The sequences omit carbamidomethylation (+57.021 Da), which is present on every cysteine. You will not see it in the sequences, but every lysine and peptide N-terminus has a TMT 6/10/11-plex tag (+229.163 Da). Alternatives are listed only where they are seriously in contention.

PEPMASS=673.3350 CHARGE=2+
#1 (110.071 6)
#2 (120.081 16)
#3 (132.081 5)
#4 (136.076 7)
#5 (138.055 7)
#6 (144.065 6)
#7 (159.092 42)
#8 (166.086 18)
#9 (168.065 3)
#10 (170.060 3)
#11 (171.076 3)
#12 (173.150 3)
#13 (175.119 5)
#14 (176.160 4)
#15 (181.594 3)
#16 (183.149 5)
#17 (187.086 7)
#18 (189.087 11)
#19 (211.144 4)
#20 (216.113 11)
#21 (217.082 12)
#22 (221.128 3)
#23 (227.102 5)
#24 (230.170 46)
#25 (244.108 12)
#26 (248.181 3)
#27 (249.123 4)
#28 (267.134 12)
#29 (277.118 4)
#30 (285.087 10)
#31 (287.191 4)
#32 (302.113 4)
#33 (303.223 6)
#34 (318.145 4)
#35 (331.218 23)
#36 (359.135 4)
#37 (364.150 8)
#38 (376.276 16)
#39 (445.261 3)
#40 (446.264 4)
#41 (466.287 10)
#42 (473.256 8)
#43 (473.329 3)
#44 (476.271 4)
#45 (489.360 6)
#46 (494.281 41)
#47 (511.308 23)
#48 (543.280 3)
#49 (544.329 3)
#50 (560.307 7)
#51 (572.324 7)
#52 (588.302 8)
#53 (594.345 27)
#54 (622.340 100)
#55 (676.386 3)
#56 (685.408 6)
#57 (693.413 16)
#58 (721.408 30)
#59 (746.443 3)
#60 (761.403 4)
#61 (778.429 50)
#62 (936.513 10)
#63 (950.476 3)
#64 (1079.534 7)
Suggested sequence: TYQVGWDTF (prob. 99%)
Mods: only the fixed ones; Molecular formula: C61[13C]4H89N12[15N]O18; Monoisotopic mass: 1344.6553 Da; Precursor mass error: +0.1 ppm; Share of listed intensity explained: 71%; Backbone bonds with an ion: 7 of 8; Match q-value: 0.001; Protein match: Collagen alpha-1(XII) chain (COL12A1, A0A4X1UX90); Protein's organism: Sus scrofa; Neutral mass: 1344.655 Da; Termini: one end was not made by the enzyme; Residues whose order the peaks leave open: W6-D7
Explained peaks: 622.34 (b3) | 778.43 (b5) | 230.17 (intact tag) | 159.09 (imm. W) | 494.28 (b2) | 721.41 (b4) | 594.35 (a3) | 331.22 (b1) | 166.09 (y1) | 120.08 (imm. F) | 693.41 (a4) | 217.08 (DT internal) | 244.11 (GW internal) | 267.13 (y2) | 216.11 (GW-CO internal) | 189.09 (DT-CO internal) | 466.29 (a2) | 364.15 (y3-H2O) | 1079.53 (b7) | 136.08 (imm. Y) | 303.22 (a1) | 761.40 (b5-NH3) | 302.11 (WD internal) | 249.12 (y2-H2O) | 359.14 (GWD internal) | 476.27 (b2-H2O)

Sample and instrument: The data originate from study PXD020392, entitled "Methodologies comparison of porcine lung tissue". The origin of the sample is Sus scrofa domesticus. For digestion, trypsin was used. Precursors were fragmented using HCD; instrument: Orbitrap Fusion Lumos.